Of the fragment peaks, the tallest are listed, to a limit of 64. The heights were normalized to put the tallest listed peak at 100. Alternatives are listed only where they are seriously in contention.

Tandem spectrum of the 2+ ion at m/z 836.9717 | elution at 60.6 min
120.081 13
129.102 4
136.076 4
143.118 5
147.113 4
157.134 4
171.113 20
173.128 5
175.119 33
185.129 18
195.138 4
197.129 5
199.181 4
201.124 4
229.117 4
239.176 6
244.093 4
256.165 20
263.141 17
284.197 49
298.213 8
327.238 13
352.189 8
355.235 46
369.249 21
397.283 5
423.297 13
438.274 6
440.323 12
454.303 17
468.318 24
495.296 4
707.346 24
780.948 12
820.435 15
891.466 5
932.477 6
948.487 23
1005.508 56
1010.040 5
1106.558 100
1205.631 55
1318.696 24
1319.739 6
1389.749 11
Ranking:
- VALALVTGGALGNFVDR (99%)
Modified residues: none; Formula: C75H125N21O22; Mass error: -1.2 ppm; Explained intensity: 79%; Bond coverage: 11 of 16; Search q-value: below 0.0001; Source protein: Lipoprotein signal peptidase (lspA, Q1DFD1); Residues: 130-146; Residues the ladder does not order: V1-A2, G12-D16
Explained peaks:
175.119 y(1) +R
707.346 y(6)
820.435 y(7) +L
891.466 y(8) +A
948.487 y(9) +G
1005.508 y(10) +G
1106.558 y(11) +T
1205.631 y(12) +V
1389.749 y(14) +AL
171.113 b(2) +VA
284.197 b(3) +L
355.235 b(4) +A
468.318 b(5) +L
143.118 a(2)
327.238 a(4)
440.323 a(5)
157.134 internal AL-CO
173.128 internal VT-CO
185.129 internal AL
201.124 internal VT
256.165 internal ALA
298.213 internal LAL
369.249 internal ALAL
397.283 internal LALV
120.081 F immonium

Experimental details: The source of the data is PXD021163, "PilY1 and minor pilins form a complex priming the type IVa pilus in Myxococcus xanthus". Origin (species): Myxococcus xanthus DK 1622. Conditions of this sample: strain: DK1622 derivative. The peptides come from proteins digested with trypsin. The instrument was Q Exactive.